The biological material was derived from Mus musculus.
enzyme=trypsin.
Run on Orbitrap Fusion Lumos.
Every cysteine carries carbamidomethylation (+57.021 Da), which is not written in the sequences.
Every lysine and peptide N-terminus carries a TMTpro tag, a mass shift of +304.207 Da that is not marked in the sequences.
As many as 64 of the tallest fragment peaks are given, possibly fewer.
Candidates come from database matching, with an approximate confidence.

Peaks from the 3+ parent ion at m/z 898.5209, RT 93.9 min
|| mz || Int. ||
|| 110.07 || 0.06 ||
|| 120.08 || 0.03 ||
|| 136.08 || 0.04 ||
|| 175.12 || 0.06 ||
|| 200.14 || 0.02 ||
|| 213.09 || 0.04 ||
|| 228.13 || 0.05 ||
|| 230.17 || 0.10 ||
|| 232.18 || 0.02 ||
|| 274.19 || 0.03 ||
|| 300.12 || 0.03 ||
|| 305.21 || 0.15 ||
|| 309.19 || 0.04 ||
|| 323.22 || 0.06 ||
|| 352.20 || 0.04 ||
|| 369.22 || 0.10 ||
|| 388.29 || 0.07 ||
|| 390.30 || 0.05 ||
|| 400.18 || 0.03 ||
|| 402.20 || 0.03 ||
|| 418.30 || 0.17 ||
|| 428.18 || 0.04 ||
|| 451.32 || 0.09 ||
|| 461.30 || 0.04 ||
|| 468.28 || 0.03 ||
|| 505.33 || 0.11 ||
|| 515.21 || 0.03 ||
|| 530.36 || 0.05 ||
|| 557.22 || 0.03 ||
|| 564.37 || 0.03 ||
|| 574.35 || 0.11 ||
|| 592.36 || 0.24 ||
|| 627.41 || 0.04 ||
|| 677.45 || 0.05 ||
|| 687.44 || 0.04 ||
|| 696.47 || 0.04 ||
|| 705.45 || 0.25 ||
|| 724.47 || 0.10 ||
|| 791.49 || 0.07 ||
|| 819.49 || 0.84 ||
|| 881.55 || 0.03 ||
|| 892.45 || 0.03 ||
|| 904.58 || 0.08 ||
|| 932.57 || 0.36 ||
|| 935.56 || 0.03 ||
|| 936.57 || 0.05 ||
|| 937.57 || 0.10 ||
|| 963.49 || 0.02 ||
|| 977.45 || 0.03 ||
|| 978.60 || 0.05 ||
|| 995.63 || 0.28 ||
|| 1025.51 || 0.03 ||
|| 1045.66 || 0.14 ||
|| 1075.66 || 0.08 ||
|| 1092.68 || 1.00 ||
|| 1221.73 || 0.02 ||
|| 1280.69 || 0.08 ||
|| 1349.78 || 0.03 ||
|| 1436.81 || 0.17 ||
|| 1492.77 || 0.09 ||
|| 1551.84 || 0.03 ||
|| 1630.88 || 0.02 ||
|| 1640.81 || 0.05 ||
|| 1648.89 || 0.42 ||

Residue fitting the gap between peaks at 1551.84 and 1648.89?
The distance between the peaks is 97.05, which fits the residue mass of proline (P), 97.05.

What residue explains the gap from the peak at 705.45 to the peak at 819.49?
Peak-to-peak difference 114.04; matches asparagine (N), residue mass 114.04.

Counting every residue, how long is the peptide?
20 residues in total.

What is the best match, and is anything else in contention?
LSSLNIIPDSGAEPPPKPPR (firm)

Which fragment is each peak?
175.12 → y1
200.14 → internal LN-28
213.09 → internal PD
228.13 → internal LN
300.12 → internal PDS
305.21 → cleaved tag
352.20 → y3-17
369.22 → y3
390.30 → a1
402.20 → internal SSLN
418.30 → b1
428.18 → internal PDSGA
505.33 → b2
530.36 → internal PK
557.22 → internal PDSGAE
564.37 → a3
574.35 → b3-18
592.36 → b3
627.41 → internal PPK
677.45 → a4
687.44 → b4-18
705.45 → b4
724.47 → internal PPPK
791.49 → a5
819.49 → b5
881.55 → y5-17
904.58 → a6
932.57 → b6
978.60 → y6-17
995.63 → y6
1045.66 → b7
1075.66 → y7-17
1092.68 → y7
1221.73 → y8
1349.78 → y10
1436.81 → y11
1551.84 → y12
1630.88 → y13-18
1648.89 → y13

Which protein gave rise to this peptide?
[F-actin]-monooxygenase MICAL1 (Mical1, Q8VDP3), residues 800 to 819.

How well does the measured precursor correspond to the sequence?
The expected m/z is 898.5209, making the error 0.0 ppm.

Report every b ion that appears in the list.
b1, b2, b3, b4, b5, b6 and b7.

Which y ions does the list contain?
y1, y3, y6, y7, y8, y10, y11, y12 and y13.